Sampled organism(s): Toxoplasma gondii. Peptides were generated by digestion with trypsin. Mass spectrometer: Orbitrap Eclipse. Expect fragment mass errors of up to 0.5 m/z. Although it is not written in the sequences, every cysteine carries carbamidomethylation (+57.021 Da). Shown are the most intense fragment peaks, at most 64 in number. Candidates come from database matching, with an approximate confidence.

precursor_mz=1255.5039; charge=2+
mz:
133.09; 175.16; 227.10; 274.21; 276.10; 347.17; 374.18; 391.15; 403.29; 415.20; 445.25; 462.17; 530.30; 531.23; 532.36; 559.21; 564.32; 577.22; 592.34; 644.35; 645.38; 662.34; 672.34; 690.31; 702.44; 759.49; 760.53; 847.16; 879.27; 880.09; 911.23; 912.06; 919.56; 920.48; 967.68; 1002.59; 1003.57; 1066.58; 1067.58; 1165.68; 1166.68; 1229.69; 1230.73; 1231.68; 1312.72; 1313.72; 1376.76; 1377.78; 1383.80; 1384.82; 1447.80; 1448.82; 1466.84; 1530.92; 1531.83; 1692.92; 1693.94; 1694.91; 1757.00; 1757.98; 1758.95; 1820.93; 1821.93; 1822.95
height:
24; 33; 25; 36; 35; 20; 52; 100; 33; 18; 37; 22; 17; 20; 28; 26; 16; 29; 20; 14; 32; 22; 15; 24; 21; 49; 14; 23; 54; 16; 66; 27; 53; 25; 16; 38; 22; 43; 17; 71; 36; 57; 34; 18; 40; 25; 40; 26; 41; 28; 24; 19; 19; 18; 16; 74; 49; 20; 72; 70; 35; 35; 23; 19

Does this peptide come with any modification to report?
Yes. What should be reported: oxidation on M9 and oxidation on M13.

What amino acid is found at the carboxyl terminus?
R, that is, arginine.

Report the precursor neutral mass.
Subtract 1.00728 from the m/z and multiply the result by 2: 2508.993 Da.

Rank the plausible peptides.
* GECDDLPEM[Oxidation]AFYM[Oxidation]CGGLEEVR [almost certain, 99%]

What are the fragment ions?
911.23 → y15²⁺
1229.69 → y10
919.56 → y8
759.49 → y7
1066.58 → y9
1376.76 → y11
274.21 → y2
1820.93 → y15
1230.73 → y10 M+1
175.16 → y1
403.29 → y3
645.38 → y5
577.22 → b5
532.36 → y4
559.21 → b5-H2O
1377.78 → y11 M+1
920.48 → y8 M+1
1447.80 → y12
690.31 → b6
1821.93 → y15 M+1
662.34 → a6
462.17 → b4
702.44 → y6
347.17 → b3
1448.82 → y12 M+1
1067.58 → y9 M+1
967.68 → y16²⁺
672.34 → b6-H2O
760.53 → y7 M+1

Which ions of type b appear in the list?
b3, b4, b5 and b6.

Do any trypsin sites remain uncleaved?
There are none.